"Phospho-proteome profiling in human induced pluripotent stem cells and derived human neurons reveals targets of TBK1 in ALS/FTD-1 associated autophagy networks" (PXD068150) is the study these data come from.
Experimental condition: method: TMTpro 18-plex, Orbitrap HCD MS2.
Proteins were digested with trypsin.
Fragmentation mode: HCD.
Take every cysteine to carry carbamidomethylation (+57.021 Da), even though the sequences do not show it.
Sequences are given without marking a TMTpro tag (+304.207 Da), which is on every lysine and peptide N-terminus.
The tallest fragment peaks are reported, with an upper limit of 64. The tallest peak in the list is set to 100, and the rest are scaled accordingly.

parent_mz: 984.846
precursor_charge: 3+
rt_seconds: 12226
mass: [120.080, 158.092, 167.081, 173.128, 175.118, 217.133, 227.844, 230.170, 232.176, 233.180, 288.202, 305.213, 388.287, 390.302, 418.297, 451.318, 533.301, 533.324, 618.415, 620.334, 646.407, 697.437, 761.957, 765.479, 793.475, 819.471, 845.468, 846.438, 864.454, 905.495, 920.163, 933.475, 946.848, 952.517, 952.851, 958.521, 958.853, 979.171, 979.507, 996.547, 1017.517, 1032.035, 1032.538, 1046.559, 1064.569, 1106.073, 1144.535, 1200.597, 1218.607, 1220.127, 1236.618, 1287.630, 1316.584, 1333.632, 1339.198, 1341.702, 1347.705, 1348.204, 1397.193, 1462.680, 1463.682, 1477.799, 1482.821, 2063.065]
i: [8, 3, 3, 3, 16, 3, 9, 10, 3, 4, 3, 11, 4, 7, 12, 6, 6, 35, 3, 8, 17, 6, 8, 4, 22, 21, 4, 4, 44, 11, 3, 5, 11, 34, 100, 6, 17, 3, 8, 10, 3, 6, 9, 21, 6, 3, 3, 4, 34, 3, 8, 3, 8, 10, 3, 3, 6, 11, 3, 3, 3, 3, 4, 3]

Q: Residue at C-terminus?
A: Arginine, symbol R.

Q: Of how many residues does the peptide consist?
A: It contains 21 residues.

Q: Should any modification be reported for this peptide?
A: The answer is yes: phosphorylation on S13.

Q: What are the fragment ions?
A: 120.080 (F immonium), 158.092 (y1-NH3), 175.118 (y1), 288.202 (y2), 305.213 (intact tag), 390.302 (a1), 418.297 (b1), 533.301 (y5), 533.324 (b2), 618.415 (a3), 620.334 (y6), 646.407 (b3), 697.437 (b7²⁺), 761.957 (b8²⁺), 765.479 (a4), 793.475 (b4), 846.438 (y8-H2O), 864.454 (y8), 933.475 (y9-H3PO4), 979.171 (parent-NH3³⁺), 979.507 (parent-NH3³⁺+i), 1046.559 (y10-H3PO4), 1144.535 (y10), 1218.607 (y12-H3PO4), 1316.584 (y12)

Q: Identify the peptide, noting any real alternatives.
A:
* IDIFPAKENGDLS(+79.97)PFSGTSLR [99%]